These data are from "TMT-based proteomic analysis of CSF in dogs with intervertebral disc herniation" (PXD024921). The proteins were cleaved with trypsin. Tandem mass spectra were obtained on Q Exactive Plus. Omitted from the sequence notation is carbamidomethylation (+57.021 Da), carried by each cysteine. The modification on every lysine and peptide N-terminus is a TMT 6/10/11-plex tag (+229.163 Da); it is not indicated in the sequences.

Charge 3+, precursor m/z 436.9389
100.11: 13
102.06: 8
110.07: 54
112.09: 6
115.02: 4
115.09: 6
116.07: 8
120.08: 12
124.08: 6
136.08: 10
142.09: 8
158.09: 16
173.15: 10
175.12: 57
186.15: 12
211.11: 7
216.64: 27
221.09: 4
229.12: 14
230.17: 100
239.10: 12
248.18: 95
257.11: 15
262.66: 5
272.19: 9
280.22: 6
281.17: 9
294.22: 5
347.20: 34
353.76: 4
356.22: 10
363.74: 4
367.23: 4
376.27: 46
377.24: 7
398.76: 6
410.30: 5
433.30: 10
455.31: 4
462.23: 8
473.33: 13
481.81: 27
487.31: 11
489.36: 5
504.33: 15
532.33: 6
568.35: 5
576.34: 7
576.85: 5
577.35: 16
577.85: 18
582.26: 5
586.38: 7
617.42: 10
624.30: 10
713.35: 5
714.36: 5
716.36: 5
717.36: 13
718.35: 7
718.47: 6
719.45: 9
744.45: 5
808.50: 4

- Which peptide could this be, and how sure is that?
  #1 KFLN[Deamidated]TAR (near certain, 99%)

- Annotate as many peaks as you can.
  230.17: cleaved tag, 175.12: y1, 347.20: y3, 481.81: b4^2, 158.09: y1-NH3, 120.08: imm(F), 462.23: y4, 112.09: imm(R-NH3), 532.33: b5^2, 294.22: b1^2

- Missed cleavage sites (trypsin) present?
  1 left uncut: after K1.

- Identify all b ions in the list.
  b1, b4 and b5.